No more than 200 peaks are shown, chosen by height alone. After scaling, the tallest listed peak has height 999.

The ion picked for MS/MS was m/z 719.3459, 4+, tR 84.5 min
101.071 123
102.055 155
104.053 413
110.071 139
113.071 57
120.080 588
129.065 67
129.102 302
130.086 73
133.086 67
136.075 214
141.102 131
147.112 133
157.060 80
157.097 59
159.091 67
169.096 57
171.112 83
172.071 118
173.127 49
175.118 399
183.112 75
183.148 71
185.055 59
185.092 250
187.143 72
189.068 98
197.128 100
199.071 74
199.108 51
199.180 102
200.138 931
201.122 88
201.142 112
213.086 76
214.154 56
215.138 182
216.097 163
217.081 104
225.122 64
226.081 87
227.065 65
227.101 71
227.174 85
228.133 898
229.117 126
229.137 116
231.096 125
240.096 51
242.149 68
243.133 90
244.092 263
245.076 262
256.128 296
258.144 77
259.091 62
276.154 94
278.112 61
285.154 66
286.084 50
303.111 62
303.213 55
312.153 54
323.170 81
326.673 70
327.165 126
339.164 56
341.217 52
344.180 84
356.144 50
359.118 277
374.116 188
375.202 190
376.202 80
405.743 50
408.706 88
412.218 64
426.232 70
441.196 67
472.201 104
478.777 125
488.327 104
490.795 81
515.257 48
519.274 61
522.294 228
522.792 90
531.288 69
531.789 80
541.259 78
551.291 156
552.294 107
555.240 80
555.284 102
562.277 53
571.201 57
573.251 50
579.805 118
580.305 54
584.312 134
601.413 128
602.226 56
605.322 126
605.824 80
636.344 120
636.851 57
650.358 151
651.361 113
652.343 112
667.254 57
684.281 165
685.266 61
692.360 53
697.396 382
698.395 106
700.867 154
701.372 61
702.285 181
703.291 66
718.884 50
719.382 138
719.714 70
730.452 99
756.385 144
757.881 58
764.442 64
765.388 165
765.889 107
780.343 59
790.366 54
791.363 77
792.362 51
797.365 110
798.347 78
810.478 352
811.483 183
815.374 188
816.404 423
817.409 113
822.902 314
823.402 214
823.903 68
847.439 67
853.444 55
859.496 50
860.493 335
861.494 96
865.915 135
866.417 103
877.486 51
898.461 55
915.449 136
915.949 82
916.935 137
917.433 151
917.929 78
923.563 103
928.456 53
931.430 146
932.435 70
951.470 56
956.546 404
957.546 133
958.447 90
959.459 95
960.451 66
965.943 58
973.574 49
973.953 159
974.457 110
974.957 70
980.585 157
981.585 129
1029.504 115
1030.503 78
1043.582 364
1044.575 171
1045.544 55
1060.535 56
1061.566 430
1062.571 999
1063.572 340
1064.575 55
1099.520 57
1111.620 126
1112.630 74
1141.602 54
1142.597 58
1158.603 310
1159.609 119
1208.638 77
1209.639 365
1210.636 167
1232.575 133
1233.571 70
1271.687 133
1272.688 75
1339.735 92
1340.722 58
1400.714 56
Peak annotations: 104.05 imm M, 956.55 y8, 175.12 y1, 1043.58 y9, 822.90 y14 2+, 1158.60 y10, 359.12 b3, 244.09 b2, 522.29 y9 2+, 823.40 y14 2+ M+1, 374.12 int DEE, 815.37 b7, 702.29 b6, 1044.58 y9 M+1, 765.39 y13 2+, 684.28 b6-H2O, 216.10 a2, 973.95 y17 2+, 102.06 imm E, 700.87 y12 2+, 917.43 y16 2+ M+1, 756.39 y13-H2O 2+, 916.94 y16 2+, 957.55 y8 M+1, 1271.69 y11, 601.41 y5, 478.78 y8 2+, 636.34 y11 2+, 1159.61 y10 M+1, 579.81 y10 2+, 797.37 b7-H2O, 974.46 y17 2+ M+1, 765.89 y13 2+ M+1, 488.33 y4, 472.20 b4, 730.45 y6, 522.79 y9 2+ M+1, 226.08 b2-H2O, 344.18 int LTE, 555.24 b5-H2O, 917.93 y16 2+ M+2, 798.35 b7-NH3, 1272.69 y11 M+1, 974.96 y17 2+ M+2, 823.90 y14 2+ M+2, 285.15 int LNG, 703.29 b6 M+1, 227.07 b2-NH3, 303.11 int NGM, 701.37 y12 2+ M+1, 685.27 b6-NH3, 636.85 y11 2+ M+1, 1099.52 b10, 303.21 y2, 580.31 y10 2+ M+1, 928.46 b8, 692.36 y12-NH3 2+, 341.22 int LLN, 573.25 b5, 859.50 y7, 356.14 int PEE
Proposed sequence: NEDLTELLNGMDEELDSPEELGKKR (prob. 99%)
Mods: none | Formula: C119H196N32O48S | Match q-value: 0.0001 | Protein match: Ankyrin-3 (ANK3, Q12955) | Protein positions: 1097-1121 | Order not fixed by the main ion series: N1-E2, G22-K23

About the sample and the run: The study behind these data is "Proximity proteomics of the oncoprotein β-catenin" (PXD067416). The sample under study is from Homo sapiens. Conditions of this sample: strain: HEK293T; material: cells, streptavidin pull-down of biotinylated proteins; treatment: biotin; dose: 500 µM biotin; time: 3 h biotin labelling; medium: DMEM with 10% fetal bovine serum. Enzyme used for proteolysis: trypsin. Acquisition: HCD on LTQ Orbitrap Velos.